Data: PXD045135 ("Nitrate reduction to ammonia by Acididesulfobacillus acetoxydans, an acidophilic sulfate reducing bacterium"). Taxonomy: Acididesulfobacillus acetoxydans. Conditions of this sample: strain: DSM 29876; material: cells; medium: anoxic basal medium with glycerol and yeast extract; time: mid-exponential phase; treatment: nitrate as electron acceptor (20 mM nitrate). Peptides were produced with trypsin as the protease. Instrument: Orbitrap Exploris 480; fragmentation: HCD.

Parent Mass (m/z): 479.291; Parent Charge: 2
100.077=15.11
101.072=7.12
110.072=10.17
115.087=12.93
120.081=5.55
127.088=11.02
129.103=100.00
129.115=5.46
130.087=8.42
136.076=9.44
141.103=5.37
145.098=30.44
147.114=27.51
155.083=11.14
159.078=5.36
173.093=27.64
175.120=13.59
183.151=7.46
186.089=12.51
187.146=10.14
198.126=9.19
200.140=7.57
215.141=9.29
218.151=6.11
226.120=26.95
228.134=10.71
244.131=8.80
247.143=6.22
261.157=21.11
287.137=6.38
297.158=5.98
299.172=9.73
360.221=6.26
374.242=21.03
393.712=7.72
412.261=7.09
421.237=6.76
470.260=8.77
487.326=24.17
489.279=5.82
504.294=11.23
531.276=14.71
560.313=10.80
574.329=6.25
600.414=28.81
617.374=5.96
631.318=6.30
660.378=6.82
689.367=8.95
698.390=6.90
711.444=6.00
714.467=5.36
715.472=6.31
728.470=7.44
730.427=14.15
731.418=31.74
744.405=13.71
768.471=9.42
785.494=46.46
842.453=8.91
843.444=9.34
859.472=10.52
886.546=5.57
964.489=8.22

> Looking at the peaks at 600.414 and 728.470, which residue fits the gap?
The gap equals 128.056 and corresponds to glutamine (Q), which has a residue mass of 128.059.

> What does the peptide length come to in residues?
The peptide is 9 residues long.

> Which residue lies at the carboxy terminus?
Lysine, K.

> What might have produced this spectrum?
ATGQILLNK [very high, 99%]

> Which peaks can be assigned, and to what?
147.114 (y1); 261.157 (y2); 374.242 (y3); 487.326 (y4); 600.414 (y5); 728.470 (y6); 785.494 (y7); 886.546 (y8); 173.093 (b2); 129.103 (y1-H2O); 130.087 (y1-NH3); 244.131 (y2-NH3); 711.444 (y6-NH3); 768.471 (y7-NH3); 155.083 (b2-H2O); 145.098 (a2); 287.137 (int. TGQ); 299.172 (int. GQI); 412.261 (int. GQIL); 101.072 (Imm-Q)

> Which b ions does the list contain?
b2.

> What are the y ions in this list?
y1, y2, y3, y4, y5, y6, y7 and y8.

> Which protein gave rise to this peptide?
Dihydropteroate synthase, DHPS (DEACI_1300, A0A8S0XC08), residues 242 to 250.